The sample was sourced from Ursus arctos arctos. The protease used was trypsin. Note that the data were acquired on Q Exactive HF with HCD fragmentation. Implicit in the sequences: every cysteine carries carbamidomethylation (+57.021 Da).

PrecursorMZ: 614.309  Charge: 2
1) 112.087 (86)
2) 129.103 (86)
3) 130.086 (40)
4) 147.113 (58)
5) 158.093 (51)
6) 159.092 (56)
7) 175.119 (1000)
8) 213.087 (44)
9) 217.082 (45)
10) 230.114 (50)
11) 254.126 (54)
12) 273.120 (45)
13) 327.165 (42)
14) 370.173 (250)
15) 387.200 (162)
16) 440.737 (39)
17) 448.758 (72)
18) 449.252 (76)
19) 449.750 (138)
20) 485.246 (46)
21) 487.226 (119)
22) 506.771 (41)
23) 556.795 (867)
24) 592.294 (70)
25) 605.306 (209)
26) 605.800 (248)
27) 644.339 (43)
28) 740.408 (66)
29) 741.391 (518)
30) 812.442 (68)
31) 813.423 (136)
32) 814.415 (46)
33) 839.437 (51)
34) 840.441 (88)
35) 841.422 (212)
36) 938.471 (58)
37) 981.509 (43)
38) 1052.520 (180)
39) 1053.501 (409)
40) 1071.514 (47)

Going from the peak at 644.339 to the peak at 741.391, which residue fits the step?
Peak-to-peak difference 97.052; matches proline (P), residue mass 97.053.

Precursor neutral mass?
With 1.00728 as the proton mass, (m/z − 1.00728) × 2 = 1226.603 Da.

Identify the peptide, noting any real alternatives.
TDNRPSGIPDR, probability 0.85; else DTNRPSGIPDR, probability 0.10
Two adjacent residues could be the other way round.

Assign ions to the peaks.
imm R-NH3 at 112.087 | y1-NH3 at 158.093 | y1 at 175.119 | internal PD at 213.087 | b2 at 217.082 | y2-NH3 at 273.120 | y3-NH3 at 370.173 | y3 at 387.200 | y8-NH3++ at 440.737 | y8++ at 449.252 | b4 at 487.226 | precursor-H2O++ at 605.306 | precursor-NH3++ at 605.800 | y6 at 644.339 | y7 at 741.391 | a8 at 813.423 | b8 at 841.422 | b9 at 938.471 | b10 at 1053.501

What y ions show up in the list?
y1, y3, y6, y7 and y8.

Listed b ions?
b2, b4, b8, b9 and b10.

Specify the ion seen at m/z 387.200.
The annotation at m/z 387.200 is y3, which stands for the last 3 residues (PDR), charge 1+.